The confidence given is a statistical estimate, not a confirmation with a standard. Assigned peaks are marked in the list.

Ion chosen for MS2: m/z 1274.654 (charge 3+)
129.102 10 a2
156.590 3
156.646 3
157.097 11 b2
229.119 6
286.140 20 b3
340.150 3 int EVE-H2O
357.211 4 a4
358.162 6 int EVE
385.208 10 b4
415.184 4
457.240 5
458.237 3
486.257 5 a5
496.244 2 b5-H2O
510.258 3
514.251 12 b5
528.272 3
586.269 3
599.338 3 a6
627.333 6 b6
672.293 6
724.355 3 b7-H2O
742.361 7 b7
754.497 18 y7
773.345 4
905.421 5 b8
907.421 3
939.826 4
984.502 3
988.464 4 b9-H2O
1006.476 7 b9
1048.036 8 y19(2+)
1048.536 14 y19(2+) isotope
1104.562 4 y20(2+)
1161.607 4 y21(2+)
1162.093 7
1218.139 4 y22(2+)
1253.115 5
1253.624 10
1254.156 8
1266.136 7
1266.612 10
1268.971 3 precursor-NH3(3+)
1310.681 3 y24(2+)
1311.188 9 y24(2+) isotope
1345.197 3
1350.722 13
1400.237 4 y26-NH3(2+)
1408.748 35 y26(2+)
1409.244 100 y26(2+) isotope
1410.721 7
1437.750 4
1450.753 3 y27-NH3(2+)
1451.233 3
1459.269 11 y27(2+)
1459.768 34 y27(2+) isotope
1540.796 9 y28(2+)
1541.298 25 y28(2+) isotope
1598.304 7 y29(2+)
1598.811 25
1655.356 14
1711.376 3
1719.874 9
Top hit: GVEVELDYTPVNALNIGANYTFTEREGDAGIRLPK
Probability: 90%
Other possibilities: none close
Elemental formula: C169H265N45O56
Matched intensity: 70%
Cleavages seen: 14 of 34
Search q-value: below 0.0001
Protein: TonB-dependent receptor plug (Celly_0153, F0RGG3)
Residues: 491-525
Organism: Cellulophaga lytica
Precursor neutral mass: 3820.940 Da
Residues the ladder does not order: G1-V2, P10-V11, N12-A13, G17-D28, A29-K35

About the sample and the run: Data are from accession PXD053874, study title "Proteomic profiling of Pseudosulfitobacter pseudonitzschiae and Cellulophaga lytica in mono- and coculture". Species listed for the study: Cellulophaga lytica and Pseudosulfitobacter pseudonitzschiae. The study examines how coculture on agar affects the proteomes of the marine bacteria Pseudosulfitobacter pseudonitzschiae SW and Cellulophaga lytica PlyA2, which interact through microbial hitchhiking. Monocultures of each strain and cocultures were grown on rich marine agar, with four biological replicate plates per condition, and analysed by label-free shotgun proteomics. Recorded for this sample: material: cells from agar colonies; medium: RMAR agar (1.2% agar). For digestion, trypsin was used. Fragment spectra were generated by HCD and measured on Orbitrap Exploris 480.